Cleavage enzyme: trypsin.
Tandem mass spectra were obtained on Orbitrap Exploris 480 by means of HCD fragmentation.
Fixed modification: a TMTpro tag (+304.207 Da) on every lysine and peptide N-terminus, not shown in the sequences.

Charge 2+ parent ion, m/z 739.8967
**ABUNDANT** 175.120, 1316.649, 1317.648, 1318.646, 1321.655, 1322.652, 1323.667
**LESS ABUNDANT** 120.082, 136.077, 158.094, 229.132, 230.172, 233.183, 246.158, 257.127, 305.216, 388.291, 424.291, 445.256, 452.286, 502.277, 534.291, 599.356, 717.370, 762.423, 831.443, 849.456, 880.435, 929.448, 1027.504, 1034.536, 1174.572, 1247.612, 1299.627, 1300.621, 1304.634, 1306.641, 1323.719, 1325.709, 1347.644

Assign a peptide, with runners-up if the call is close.
FFYSQGAQAR
Confidence in the match: 99%

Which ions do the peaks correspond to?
{"175.120": "y1", "246.158": "y2", "445.256": "y4", "502.277": "y5", "717.370": "y7", "880.435": "y8", "1027.504": "y9", "452.286": "b1", "599.356": "b2", "762.423": "b3", "849.456": "b4", "1034.536": "b6", "158.094": "y1-NH3", "229.132": "y2-NH3", "831.443": "b4-H2O", "424.291": "a1", "257.127": "int. QGA", "120.082": "imm(F)", "136.077": "imm(Y)", "305.216": "whole tag"}

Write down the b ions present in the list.
b1, b2, b3, b4 and b6.